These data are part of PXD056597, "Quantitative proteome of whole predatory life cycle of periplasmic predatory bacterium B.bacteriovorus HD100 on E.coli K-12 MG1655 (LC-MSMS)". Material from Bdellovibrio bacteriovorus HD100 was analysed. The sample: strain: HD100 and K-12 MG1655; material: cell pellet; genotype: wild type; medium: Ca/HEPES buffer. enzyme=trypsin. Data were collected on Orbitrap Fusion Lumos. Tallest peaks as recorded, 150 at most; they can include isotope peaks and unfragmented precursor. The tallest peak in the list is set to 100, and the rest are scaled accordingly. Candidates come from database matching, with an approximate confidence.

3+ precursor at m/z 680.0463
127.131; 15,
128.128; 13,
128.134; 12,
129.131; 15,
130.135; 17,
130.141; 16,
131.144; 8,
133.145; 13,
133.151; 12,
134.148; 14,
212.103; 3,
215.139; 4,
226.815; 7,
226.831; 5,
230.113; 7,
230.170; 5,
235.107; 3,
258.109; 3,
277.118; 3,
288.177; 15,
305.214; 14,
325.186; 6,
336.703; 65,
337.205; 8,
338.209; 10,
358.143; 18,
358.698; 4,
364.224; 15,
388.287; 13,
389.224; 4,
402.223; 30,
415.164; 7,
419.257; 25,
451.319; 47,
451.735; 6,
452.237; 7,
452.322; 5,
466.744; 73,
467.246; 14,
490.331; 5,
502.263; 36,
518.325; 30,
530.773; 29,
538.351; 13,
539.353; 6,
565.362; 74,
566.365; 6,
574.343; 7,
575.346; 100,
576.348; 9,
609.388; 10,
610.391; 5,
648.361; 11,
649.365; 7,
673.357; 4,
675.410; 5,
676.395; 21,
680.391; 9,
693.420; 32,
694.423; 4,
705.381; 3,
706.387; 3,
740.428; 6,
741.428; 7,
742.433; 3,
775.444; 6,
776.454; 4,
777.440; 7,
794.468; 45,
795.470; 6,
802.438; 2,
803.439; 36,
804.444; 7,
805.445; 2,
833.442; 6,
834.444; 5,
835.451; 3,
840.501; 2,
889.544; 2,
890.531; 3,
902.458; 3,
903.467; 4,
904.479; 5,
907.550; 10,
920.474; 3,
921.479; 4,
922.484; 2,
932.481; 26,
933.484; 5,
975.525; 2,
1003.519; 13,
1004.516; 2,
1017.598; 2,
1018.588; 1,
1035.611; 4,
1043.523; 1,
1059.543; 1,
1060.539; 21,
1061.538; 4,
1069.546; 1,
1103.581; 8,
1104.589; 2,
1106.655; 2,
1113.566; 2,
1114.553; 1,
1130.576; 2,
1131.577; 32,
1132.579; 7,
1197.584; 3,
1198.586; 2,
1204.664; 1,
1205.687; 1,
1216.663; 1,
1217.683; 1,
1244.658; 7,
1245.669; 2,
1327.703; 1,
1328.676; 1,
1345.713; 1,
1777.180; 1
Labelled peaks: 127.131 [reporter ion]; 128.128 [reporter ion]; 128.134 [reporter ion]; 129.131 [reporter ion]; 130.135 [reporter ion]; 130.141 [reporter ion]; 131.144 [reporter ion]; 133.145 [reporter ion]; 133.151 [reporter ion]; 134.148 [reporter ion]; 212.103 [int TQ-H2O]; 215.139 [int LT]; 230.113 [int TQ]; 258.109 [int EAG]; 305.214 [tag ion]; 358.143 [int PME]; 389.224 [y4-NH3++]; 415.164 [int GPME]; 419.257 [b1]; 451.319 [y1]; 452.322 [y1 13C]; 490.331 [a2]; 518.325 [b2]; 565.362 [y2]; 566.365 [y2 13C]; 575.346 [b3]; 576.348 [b3 13C]; 675.410 [y3-H2O]; 676.395 [y3-NH3]; 693.420 [y3]; 694.423 [y3 13C]; 775.444 [a5]; 776.454 [y4-H2O]; 777.440 [y4-NH3]; 794.468 [y4]; 795.470 [y4 13C]; 803.439 [b5]; 804.444 [b5 13C]; 805.445 [b5 13C2]; 889.544 [y5-H2O]; 890.531 [y5-NH3]; 907.550 [y5]; 932.481 [b6]; 933.484 [b6 13C]; 975.525 [a7]; 1003.519 [b7]; 1004.516 [b7 13C]; 1017.598 [y7-H2O]; 1018.588 [y7-NH3]; 1035.611 [y7]; 1043.523 [b8-NH3]; 1060.539 [b8]; 1061.538 [b8 13C]; 1103.581 [a9]; 1104.589 [a9 13C]; 1106.655 [y8]; 1113.566 [b9-H2O]; 1114.553 [b9-NH3]; 1131.577 [b9]; 1132.579 [b9 13C]; 1216.663 [a10]; 1217.683 [y9-H2O]; 1244.658 [b10]; 1245.669 [b10 13C]; 1327.703 [b11-H2O]; 1328.676 [b11-NH3]; 1345.713 [b11]
Best candidate: [TMTpro]-NVGPMEAGALTQNK[TMTpro] (firm)
Monoisotopic mass: 2037.1174 Da | Backbone bonds with an ion: 12 of 13 | From protein: Uncharacterized protein (Bd2212, Q6ML11) | Taxon: Bdellovibrio bacteriovorus | Precursor neutral mass: 2037.117 Da | Order taken from the database: P4-M5
Apparently also in the isolation window: [TMTpro]-SQGAGQSFEVMASK[TMTpro] (3+, m/z 679.03): 538.351 [y2]; 609.388 [y3]; 648.361 [b4]; 705.381 [b5]; 740.428 [y4]; 833.442 [b6]; 920.474 [b7]